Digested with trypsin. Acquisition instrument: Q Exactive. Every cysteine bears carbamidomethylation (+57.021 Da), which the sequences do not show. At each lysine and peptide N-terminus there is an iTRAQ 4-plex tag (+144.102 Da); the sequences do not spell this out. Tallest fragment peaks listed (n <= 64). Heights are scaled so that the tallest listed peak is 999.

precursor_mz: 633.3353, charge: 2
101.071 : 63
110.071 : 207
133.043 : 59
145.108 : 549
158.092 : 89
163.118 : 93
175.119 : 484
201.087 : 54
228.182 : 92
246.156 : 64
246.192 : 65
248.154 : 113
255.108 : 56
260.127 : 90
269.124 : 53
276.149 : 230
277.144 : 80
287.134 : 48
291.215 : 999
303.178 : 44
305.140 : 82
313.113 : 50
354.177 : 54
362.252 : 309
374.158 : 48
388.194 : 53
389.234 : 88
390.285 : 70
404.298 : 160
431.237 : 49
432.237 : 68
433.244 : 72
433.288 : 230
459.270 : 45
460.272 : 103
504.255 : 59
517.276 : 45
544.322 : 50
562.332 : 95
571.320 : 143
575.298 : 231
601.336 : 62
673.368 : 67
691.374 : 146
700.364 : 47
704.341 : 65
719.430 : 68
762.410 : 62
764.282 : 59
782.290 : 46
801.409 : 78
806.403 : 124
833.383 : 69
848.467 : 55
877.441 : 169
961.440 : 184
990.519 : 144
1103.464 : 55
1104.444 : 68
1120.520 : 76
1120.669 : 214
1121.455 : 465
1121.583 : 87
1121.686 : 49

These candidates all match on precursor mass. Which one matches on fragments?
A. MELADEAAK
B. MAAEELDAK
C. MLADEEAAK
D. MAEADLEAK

Answer: C (MLADEEAAK).

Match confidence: 0.99
Assignments: 145.108 = whole tag | 248.154 = a1 | 276.149 = b1 | 291.215 = y1 | 362.252 = y2 | 389.234 = b2 | 433.288 = y3 | 460.272 = b3 | 544.322 = y4-H2O | 562.332 = y4 | 575.298 = b4 | 673.368 = y5-H2O | 691.374 = y5 | 704.341 = b5 | 806.403 = y6 | 833.383 = b6 | 877.441 = y7 | 990.519 = y8